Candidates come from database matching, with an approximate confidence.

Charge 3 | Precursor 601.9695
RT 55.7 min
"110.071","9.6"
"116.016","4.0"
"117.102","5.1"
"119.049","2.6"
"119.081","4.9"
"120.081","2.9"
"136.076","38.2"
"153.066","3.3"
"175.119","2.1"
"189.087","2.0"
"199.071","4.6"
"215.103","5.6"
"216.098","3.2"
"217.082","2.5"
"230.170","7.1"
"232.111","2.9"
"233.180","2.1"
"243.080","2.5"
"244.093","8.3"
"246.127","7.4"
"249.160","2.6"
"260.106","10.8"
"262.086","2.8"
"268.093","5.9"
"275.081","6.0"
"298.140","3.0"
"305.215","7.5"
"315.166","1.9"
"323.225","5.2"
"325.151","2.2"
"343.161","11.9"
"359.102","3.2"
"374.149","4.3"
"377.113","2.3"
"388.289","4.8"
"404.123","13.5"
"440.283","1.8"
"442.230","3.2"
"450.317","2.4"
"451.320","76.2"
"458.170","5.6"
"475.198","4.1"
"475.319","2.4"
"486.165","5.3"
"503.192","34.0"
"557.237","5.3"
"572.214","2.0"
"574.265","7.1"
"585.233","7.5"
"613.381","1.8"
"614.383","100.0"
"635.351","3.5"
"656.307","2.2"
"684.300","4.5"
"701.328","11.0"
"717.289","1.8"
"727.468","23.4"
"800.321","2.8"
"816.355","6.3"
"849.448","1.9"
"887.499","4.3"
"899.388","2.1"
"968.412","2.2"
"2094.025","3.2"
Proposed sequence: VC[+57.0215]NEVVDTC[+57.0215]LYK[+304.2071] [0.99]
Elemental formula: C71[13C]7H127N17[15N]2O25S2
Theoretical neutral mass: 1802.8867 Da
Share of listed intensity explained: 77%
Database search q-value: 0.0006
Source protein: Protein phosphatase 1A (Ppm1a, P20650)
Observed mass: 1802.887 Da
Order not fixed by the main ion series: V1-C2
Marked peaks: 136.08 (imm. Y) | 189.09 (int. DT-CO) | 199.07 (int. DT-H2O) | 215.10 (int. VD) | 216.10 (int. NE-CO) | 217.08 (int. DT) | 232.11 (a2) | 244.09 (int. NE) | 260.11 (b2) | 262.09 (int. TC[+57.0215]) | 275.08 (int. C[+57.0215]N) | 305.22 (intact tag) | 325.15 (int. NEV-H2O) | 343.16 (int. NEV) | 359.10 (int. DTC[+57.0215]-H2O) | 374.15 (b3) | 377.11 (int. DTC[+57.0215]) | 404.12 (int. C[+57.0215]NE) | 442.23 (int. NEVV) | 451.32 (y1) | 475.20 (a4) | 486.17 (b4-NH3) | 503.19 (b4) | 585.23 (b5-NH3) | 614.38 (y2) | 684.30 (b6-NH3) | 701.33 (b6) | 727.47 (y3) | 816.36 (b7) | 887.50 (y4) | 899.39 (b8-H2O)

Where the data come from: Species sampled: Rattus norvegicus. Recorded for this sample: material: hippocampus; time: young adult (8 weeks old at start); tmt mix: ethanol gavage and water gavage rats; fraction: 14. The proteins had been digested by trypsin. Note that the instrument was Q Exactive HF.